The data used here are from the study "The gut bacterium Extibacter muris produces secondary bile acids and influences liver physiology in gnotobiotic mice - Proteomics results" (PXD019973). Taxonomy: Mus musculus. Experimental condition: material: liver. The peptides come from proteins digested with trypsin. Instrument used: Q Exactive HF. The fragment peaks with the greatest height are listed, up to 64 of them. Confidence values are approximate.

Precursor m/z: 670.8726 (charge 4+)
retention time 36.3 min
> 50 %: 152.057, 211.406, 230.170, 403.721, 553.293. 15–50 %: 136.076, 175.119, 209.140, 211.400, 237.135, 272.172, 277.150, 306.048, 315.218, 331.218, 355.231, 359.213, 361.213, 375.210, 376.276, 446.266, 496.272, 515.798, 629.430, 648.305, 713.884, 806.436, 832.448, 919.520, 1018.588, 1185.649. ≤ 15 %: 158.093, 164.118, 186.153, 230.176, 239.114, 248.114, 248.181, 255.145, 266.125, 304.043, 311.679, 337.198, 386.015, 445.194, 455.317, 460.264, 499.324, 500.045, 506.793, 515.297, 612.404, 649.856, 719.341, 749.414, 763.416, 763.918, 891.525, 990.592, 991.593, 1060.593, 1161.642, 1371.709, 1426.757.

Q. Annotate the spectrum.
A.
175.12 y1
272.17 y2
629.43 y3
315.22 y3(2+)
1060.59 y7
1161.64 y8
649.86 y9(2+)
1426.76 y11
713.88 y11(2+)
763.42 y12(2+)
359.21 b1
496.27 b2
553.29 b3
277.15 b3(2+)
749.41 b5
375.21 b5(2+)
806.44 b6
403.72 b6(2+)
919.52 b7
460.26 b7(2+)
1018.59 b8
158.09 y1-NH3
255.15 y2-NH3
612.40 y3-NH3
331.22 a1
891.53 a7
990.59 a8
209.14 VH-CO internal
237.14 VH internal
239.11 HT internal
266.13 GAH internal
455.32 K[TMT6plex]P internal
230.17 cleaved tag
763.92 y12(2+) M+1
991.59 a8 M+1

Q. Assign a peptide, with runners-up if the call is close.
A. {"[TMT6plex]-EHGPVGLVHVGAHTNTTDK[TMT6plex]PR": 0.99}

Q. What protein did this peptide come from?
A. Guanidino acid hydrolase, mitochondrial (Agmat, A2AS89), residues 181 to 201.

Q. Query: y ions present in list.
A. y1, y2, y3, y7, y8, y9, y11 and y12.

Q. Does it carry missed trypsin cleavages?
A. No, none.